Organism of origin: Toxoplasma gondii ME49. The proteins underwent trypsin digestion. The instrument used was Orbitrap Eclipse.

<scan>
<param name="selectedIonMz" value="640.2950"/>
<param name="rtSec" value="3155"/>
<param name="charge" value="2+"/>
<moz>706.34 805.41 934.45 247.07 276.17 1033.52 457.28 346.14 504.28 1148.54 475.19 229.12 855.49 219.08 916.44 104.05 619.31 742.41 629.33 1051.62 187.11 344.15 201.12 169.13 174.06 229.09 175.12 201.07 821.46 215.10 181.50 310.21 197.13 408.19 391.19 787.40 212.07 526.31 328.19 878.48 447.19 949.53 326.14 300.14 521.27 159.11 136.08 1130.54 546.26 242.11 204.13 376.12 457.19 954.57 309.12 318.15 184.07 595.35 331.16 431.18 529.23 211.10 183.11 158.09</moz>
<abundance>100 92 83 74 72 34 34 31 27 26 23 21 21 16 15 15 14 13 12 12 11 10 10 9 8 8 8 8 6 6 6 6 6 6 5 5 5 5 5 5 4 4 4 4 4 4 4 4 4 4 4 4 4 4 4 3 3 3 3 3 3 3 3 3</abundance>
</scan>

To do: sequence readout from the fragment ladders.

The neutral mass is 1278.575 Da for the 2+ precursor at m/z 640.2950.

With water plus a proton (19.018) as the starting point, the y ladder from the C-terminus reads:
y1 175.12: +156.10 = R
y2 276.17: +101.05 = T
y3 391.19: +115.02 = D
y4 504.28: +113.09 = L/I
y5 619.31: +115.03 = D
y6 706.34: +87.03 = S
y7 805.41: +99.07 = V
y8 934.45: +129.04 = E
y9 1033.52: +99.07 = V
y10 1148.54: +115.02 = D
Between the last y ion and the whole peptide (MH+): 131.04 = M

b fragments, read from the N-terminus, starting with one proton (1.007):
b2 247.07: +246.06 = a gap that could be D + M
b3 346.14: +99.07 = V
b4 475.19: +129.05 = E

It matches MDVEVSDIDTR, which is 1278.576 Da by calculation. The masses do not tell L from I, so that choice is not read from the ladders.

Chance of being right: 99%
Ion assignments:
| m/z | ion |
|---|---|
| 104.05 | immonium M |
| 158.09 | y1-NH3 |
| 159.11 | internal-VS-CO |
| 175.12 | y1 |
| 187.11 | internal-VS |
| 201.12 | internal-VE-CO |
| 215.10 | internal-DV |
| 219.08 | a2 |
| 229.12 | internal-VE |
| 247.07 | b2 |
| 276.17 | y2 |
| 318.15 | a3 |
| 328.19 | internal-VEV |
| 344.15 | internal-DVE |
| 346.14 | b3 |
| 391.19 | y3 |
| 475.19 | b4 |
| 504.28 | y4 |
| 619.31 | y5 |
| 706.34 | y6 |
| 787.40 | y7-H2O |
| 805.41 | y7 |
| 916.44 | y8-H2O |
| 934.45 | y8 |
| 1033.52 | y9 |
| 1130.54 | y10-H2O |
| 1148.54 | y10 |
Probable second peptide in the scan: NNPVLLGDPGVGK/2 at m/z 640.35, with y2 204.13, b2 229.09, b3 326.14, y5 457.28, y7 629.33, y8 742.41, y9 855.49, y11 1051.62